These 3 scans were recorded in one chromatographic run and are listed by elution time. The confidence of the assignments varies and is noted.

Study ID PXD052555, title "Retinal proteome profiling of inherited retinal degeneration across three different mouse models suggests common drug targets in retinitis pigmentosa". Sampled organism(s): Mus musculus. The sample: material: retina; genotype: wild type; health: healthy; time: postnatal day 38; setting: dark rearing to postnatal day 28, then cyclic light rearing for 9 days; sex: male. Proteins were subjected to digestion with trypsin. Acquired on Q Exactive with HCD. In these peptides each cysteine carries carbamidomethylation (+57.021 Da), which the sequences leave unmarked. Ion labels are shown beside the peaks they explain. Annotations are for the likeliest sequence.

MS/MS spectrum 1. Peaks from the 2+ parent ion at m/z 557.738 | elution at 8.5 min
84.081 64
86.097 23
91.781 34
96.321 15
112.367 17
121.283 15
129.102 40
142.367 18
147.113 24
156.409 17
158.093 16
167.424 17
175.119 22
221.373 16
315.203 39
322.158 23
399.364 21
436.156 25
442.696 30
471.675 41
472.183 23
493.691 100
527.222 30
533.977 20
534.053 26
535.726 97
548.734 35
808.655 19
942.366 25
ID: unknown

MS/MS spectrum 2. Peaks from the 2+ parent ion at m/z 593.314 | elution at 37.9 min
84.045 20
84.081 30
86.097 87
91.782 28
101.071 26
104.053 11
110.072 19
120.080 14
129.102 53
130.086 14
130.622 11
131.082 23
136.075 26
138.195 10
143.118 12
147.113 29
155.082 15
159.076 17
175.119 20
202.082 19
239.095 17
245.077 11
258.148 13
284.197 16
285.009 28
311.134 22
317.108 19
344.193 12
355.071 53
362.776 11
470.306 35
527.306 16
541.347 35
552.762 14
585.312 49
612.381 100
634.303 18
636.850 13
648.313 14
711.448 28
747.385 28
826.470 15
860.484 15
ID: no reliable match

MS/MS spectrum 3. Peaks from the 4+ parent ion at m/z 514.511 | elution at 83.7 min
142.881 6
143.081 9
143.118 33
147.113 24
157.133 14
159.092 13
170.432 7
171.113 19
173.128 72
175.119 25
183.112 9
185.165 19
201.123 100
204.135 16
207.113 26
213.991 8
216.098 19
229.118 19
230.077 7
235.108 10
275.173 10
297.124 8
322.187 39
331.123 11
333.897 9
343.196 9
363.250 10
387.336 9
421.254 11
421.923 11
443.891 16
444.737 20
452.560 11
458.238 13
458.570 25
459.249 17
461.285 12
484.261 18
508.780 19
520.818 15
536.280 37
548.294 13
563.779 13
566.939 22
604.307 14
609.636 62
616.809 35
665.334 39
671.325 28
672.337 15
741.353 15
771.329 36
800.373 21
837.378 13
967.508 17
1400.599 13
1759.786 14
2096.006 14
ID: unassigned